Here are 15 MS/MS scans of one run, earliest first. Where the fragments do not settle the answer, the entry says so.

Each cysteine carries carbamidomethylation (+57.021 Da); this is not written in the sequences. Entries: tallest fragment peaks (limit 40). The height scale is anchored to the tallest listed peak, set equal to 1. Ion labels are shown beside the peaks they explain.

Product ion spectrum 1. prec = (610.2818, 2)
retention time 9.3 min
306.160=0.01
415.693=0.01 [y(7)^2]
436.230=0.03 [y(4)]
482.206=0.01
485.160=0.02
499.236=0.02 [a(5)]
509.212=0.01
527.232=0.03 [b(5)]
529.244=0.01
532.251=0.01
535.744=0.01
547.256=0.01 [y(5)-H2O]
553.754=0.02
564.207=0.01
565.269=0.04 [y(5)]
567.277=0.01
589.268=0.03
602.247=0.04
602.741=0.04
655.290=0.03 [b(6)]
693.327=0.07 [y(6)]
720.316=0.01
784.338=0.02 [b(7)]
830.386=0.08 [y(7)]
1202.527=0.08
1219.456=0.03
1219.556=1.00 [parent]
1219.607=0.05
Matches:
  GGFQHQEGGFR [0.90]
Mods: none; Chemical formula: C53H74N18O16; Matched intensity: 77%; Protein: Pseudouridine synthase (Amuc_0242, B2UMD6)

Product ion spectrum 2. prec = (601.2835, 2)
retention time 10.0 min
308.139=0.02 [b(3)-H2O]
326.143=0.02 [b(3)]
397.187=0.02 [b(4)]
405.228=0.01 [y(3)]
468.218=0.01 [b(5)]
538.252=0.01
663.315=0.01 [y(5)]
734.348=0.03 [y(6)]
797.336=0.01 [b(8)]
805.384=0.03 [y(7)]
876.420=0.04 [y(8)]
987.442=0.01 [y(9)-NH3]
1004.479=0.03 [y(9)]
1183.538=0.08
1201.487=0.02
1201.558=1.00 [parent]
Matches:
  QS(-h2o)QAAAEEVMR [0.90]
Mods: dehydration on S2; Chemical formula: C48H80N16O18S; Matched intensity: 91%; Protein: Transcription termination/antitermination protein NusA (nusA, B2UQQ4)

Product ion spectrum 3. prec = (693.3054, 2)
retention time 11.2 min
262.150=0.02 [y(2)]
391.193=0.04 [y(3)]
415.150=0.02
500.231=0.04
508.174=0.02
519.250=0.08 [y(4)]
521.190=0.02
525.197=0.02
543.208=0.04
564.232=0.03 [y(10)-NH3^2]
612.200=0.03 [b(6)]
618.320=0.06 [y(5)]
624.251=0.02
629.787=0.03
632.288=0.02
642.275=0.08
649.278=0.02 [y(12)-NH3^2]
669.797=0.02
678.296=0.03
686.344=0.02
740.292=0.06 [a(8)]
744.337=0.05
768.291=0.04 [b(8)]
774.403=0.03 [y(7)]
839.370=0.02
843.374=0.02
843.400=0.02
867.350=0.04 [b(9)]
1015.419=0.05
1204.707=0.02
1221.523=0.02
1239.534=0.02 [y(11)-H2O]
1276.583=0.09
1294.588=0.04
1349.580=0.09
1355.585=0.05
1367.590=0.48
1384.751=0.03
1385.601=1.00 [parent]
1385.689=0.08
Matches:
  AGLEGCGVVQESR plus an aluminium ion in place of three protons (+23.958 Da), site not determined [0.40]

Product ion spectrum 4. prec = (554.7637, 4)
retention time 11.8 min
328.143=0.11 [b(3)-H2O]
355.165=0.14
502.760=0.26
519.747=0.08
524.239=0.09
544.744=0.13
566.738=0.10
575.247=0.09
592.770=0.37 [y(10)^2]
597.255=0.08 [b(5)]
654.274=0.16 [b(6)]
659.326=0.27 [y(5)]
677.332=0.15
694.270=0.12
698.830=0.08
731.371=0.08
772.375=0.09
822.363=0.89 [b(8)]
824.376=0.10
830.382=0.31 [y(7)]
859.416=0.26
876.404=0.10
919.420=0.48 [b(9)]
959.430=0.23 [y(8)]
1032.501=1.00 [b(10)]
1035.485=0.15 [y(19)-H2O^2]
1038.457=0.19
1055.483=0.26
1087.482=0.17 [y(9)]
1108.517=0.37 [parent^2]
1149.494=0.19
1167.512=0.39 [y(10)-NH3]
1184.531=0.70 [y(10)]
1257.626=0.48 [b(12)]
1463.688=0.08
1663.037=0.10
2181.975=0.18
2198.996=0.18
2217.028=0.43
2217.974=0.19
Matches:
  KGCNHGPAPIPQEGNWTQS(-h2o)R [0.25]
  KGCNHGPAPIPQEGNWT(-h2o)QSR [0.10]
Localization is not certain.

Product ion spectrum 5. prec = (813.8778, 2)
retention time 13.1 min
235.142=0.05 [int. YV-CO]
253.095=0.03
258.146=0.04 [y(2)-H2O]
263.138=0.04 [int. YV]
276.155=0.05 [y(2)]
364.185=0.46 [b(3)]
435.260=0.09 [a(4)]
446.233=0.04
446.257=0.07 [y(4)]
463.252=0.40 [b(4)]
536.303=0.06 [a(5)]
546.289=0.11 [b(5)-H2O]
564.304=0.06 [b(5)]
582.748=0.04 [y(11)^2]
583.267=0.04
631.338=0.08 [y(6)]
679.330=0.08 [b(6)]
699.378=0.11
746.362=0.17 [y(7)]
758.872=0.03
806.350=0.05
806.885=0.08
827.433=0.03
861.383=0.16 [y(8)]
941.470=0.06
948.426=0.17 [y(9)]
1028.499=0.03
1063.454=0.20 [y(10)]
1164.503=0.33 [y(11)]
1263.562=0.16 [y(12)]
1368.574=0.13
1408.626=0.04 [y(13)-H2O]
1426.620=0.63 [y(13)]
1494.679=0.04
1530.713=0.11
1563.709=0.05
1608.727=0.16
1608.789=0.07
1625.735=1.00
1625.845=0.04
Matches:
  SLYVTDSDN(deam)GQGLEK [0.99]
Mods: deamidation on N9; Chemical formula: C68H107N17O29; Matched intensity: 62%; Protein: Ig protease IdeS domain-containing protein (Amuc_0646, B2UPK6)

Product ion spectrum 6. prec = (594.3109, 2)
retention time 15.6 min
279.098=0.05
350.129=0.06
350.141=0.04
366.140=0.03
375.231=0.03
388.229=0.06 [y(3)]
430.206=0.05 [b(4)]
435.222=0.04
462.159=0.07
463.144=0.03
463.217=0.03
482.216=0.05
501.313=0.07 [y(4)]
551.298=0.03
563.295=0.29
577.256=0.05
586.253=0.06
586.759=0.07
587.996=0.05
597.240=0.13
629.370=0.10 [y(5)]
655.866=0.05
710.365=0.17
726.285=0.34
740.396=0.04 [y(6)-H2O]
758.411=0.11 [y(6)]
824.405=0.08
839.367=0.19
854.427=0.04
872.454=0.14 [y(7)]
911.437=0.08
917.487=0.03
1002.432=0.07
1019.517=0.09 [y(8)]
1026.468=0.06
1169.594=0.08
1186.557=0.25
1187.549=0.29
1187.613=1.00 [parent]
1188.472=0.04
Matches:
  PAFNEQIVNR [0.90]
Mods: none; Chemical formula: C52H82N16O16; Matched intensity: 36%; Protein: NADPH-dependent 7-cyano-7-deazaguanine reductase (queF, B2UN89)

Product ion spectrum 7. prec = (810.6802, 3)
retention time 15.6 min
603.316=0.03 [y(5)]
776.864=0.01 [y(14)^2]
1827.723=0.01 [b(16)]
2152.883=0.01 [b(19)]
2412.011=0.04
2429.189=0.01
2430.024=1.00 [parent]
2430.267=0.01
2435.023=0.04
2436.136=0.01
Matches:
  CSEKEEDAGPTNHWADPVEMK [0.60]

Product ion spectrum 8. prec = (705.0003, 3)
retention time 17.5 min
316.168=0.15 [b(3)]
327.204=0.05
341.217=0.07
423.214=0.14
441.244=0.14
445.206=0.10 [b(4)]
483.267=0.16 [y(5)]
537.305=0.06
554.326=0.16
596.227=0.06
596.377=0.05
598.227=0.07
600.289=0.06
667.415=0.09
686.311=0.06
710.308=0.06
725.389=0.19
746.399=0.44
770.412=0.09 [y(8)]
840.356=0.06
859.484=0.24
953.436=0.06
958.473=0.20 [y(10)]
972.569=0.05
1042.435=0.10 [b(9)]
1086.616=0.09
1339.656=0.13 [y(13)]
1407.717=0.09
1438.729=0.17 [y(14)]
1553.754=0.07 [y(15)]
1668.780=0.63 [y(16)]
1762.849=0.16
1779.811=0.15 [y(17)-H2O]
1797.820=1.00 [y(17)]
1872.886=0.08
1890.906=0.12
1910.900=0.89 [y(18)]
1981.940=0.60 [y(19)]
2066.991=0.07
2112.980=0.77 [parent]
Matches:
  MAIEN(deam)DVHMIGMSSLAAGHK [0.95]
Mods: deamidation on N5; Chemical formula: C88H145N25O29S3; Matched intensity: 66%; Protein: methylmalonyl-CoA mutase (Amuc_1983, B2UNS8)

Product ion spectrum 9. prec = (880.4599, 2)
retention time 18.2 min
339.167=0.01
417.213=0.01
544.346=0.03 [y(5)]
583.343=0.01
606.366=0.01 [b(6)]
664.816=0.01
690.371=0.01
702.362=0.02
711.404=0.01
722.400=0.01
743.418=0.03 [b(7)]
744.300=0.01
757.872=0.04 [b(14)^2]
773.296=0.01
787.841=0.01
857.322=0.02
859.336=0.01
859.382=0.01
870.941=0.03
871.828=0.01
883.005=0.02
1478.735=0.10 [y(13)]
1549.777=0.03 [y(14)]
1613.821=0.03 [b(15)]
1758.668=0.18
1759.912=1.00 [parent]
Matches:
  PLAPNIHPTCDLGQVK [0.90]
Mods: only the fixed ones; Chemical formula: C77H126N22O23S; Matched intensity: 76%; Protein: Glycerol-3-phosphate dehydrogenase [NAD(P)+] (gpsA, B2UQ94)

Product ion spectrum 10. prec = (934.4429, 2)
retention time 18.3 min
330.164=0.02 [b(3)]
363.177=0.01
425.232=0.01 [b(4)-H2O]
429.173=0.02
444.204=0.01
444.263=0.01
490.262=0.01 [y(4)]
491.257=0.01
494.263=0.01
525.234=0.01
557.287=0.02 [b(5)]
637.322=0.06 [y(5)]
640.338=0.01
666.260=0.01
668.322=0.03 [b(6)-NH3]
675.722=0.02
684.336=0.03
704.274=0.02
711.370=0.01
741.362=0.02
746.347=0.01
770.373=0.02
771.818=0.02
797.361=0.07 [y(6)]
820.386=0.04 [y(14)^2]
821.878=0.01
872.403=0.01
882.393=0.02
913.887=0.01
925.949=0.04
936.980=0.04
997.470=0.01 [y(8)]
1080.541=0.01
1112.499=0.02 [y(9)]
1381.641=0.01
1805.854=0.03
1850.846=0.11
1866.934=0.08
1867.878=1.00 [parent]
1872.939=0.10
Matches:
  IDTINQADSLCFSVER [0.99]
Mods: only the fixed ones; Chemical formula: C78H126N22O29S; Matched intensity: 64%; Protein: Chaperone protein DnaK (dnaK, B2UKV6)

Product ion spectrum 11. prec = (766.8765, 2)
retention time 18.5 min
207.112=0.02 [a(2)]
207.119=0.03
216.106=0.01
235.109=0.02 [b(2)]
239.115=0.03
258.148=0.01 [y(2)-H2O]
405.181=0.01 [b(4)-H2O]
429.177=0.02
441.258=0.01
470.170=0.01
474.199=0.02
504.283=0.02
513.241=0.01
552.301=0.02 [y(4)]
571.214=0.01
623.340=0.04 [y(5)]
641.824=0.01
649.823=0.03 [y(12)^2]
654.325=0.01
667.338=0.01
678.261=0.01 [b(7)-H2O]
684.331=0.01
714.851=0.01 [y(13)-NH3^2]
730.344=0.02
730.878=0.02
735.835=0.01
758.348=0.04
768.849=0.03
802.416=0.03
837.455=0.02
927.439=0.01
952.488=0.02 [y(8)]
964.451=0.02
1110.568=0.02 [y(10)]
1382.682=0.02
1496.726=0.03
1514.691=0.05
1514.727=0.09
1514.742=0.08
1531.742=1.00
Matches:
  SFSTSADTLAYLEK [0.85]
Mods: none; Chemical formula: C68H105N15O25; Matched intensity: 11%; Protein: UTP--glucose-1-phosphate uridylyltransferase (Amuc_1741, B2UMK3)

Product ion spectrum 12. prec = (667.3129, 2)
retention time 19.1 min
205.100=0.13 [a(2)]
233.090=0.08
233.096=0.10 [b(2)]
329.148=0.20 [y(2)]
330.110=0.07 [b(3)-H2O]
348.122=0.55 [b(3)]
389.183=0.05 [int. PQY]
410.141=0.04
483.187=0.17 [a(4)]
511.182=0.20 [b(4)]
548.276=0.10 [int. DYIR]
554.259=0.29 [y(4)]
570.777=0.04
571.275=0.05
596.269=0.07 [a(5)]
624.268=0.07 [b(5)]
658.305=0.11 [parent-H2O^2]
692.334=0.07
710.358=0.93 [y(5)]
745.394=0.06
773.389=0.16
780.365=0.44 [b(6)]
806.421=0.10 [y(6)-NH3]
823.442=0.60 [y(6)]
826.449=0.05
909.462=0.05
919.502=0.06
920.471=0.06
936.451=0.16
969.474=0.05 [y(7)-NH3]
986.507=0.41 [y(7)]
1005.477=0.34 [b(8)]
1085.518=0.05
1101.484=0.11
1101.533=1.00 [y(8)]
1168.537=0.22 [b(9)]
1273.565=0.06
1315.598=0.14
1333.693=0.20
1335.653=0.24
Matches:
  TMDYIRPQYF [0.99]
Mods: none; Chemical formula: C62H88N14O17S; Matched intensity: 79%; Protein: Uncharacterized protein (Amuc_1656, B2UM31)

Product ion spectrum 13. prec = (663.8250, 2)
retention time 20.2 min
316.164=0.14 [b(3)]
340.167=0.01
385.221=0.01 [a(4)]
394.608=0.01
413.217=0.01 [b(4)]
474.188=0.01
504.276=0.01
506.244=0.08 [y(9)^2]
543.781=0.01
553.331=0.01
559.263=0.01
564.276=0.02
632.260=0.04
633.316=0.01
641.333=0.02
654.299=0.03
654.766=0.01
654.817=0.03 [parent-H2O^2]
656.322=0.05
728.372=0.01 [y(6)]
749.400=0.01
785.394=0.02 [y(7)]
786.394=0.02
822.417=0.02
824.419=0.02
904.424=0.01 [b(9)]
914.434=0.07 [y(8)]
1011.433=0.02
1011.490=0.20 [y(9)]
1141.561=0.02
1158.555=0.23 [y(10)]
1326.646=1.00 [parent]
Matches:
  PAFPEGASFFTR [0.99]
Mods: none; Chemical formula: C63H87N15O17; Matched intensity: 83%; Protein: Uncharacterized protein (Amuc_0362, B2UMZ5)

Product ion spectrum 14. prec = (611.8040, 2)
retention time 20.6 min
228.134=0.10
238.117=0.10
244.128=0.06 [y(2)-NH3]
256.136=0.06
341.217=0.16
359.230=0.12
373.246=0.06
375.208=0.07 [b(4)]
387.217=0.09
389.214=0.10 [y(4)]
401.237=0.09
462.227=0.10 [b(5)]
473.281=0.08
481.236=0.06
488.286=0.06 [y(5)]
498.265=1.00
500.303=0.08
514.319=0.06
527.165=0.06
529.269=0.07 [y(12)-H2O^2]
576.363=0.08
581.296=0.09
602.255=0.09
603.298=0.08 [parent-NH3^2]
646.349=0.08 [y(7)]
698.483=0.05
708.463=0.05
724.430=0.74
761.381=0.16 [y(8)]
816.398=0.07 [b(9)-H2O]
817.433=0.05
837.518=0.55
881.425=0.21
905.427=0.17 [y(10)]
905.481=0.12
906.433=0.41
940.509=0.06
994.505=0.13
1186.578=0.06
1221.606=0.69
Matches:
  FGLGSDGTVGANK [0.99]
Mods: none; Chemical formula: C52H83N15O19; Matched intensity: 16%; Protein: Pyruvate flavodoxin/ferredoxin oxidoreductase domain protein (Amuc_0799, B2UQ98)

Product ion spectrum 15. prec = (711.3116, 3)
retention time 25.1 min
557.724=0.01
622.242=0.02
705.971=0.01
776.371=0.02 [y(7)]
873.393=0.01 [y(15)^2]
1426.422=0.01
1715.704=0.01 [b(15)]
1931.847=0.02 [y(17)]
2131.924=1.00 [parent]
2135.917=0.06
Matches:
  AEDAFQLVSDELMLDGNAR with a calcium ion in place of two protons (+37.947 Da) (unlocalised) [0.40]

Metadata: Derived from Akkermansia muciniphila ATCC BAA-835. The study asks how glycans shape growth and protein expression of Akkermansia muciniphila, Bifidobacterium breve and Bifidobacterium longum in monoculture and pairwise co-culture. Cultures were grown anaerobically for 24 h in BHI base medium alone or with glucose + N-acetylglucosamine, mucin or arabinoxylan, with three biological replicates each, and analysed by label-free proteomics. The enzyme used for digestion was trypsin. Run on timsTOF Pro.